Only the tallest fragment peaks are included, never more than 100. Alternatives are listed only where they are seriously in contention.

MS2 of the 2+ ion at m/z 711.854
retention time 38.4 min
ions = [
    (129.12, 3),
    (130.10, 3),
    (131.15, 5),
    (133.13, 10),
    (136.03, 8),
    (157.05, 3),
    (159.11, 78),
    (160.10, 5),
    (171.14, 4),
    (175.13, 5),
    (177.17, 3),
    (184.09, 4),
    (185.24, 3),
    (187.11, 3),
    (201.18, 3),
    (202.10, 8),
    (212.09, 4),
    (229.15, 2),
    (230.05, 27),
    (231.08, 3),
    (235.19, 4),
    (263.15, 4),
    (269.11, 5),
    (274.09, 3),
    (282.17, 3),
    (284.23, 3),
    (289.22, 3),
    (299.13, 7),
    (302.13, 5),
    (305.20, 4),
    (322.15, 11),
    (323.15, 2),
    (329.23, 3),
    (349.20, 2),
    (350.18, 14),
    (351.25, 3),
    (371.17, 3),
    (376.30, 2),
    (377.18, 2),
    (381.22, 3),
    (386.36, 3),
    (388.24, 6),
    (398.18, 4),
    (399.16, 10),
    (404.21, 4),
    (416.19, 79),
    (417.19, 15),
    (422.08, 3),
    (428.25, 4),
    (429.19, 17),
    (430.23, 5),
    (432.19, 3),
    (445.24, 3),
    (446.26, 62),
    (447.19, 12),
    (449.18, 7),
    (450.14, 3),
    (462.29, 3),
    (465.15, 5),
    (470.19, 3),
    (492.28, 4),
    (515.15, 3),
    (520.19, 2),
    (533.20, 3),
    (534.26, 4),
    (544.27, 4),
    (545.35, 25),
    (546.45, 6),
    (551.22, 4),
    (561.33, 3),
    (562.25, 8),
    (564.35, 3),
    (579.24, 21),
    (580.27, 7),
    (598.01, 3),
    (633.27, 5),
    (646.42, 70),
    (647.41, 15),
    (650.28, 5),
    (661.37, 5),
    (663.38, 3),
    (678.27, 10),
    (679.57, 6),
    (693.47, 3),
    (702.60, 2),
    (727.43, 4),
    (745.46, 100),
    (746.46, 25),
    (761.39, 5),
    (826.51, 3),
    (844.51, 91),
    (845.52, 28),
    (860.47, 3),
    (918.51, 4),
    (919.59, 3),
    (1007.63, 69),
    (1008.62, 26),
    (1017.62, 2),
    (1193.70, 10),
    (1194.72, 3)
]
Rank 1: NDWYVVTVPSSR
Confidence in the match: 0.99
Mods: none
Share of listed intensity explained: 79%
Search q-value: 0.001
Source protein: Peptidase domain protein (Ccel_2583, B8I6R9)
Protein positions: 253-264
Neutral mass: 1421.693 Da
Residues whose order the peaks leave open: N1-D2
Annotation: y1+ +R = 175.13 | y3+ +SS = 349.20 | y4+ +P = 446.26 | y5+ +V = 545.35 | y6+ +T = 646.42 | y7+ +V = 745.46 | y8+ +V = 844.51 | y9+ +Y = 1007.63 | y10+ +W = 1193.70 | b2+ +ND = 230.05 | b3+ +W = 416.19 | b4+ +Y = 579.24 | b5+ +V = 678.27 | y4-H2O+ = 428.25 | y4-NH3+ = 429.19 | y7-H2O+ = 727.43 | y8-H2O+ = 826.51 | b2-H2O+ = 212.09 | b3-H2O+ = 398.18 | b3-NH3+ = 399.16 | b4-H2O+ = 561.33 | b4-NH3+ = 562.25 | b5-NH3+ = 661.37 | b7-H2O+ = 860.47 | a2+ = 202.10 | a3+ = 388.24 | a4+ = 551.22 | a5+ = 650.28 | imm(Y) = 136.03 | imm(W) = 159.11 | b3+ isotope = 417.19 | y4-NH3+ isotope = 430.23 | y4+ isotope = 447.19 | y5+ isotope = 546.45 | b4+ isotope = 580.27 | y6+ isotope = 647.41 | y7+ isotope = 746.46 | y8+ isotope = 845.52 | y9+ isotope = 1008.62 | y10+ isotope = 1194.72

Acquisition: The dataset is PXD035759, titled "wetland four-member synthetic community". Sample conditions: organism: Ruminiclostridium cellulolyticum + Desulfovibrio vulgaris + Methanospirillum hungatei + Methanosaeta concilii; strain: H10 + Hildenborough + JF-1 + GP6; material: cells (quad-culture cell pellet); medium: modified VM medium with 10 g/L cellulose. The proteins underwent trypsin digestion. The measurements used LTQ Orbitrap Elite as the mass spectrometer and HCD for fragmentation. The fragment scans are low resolution (about ±0.5 m/z).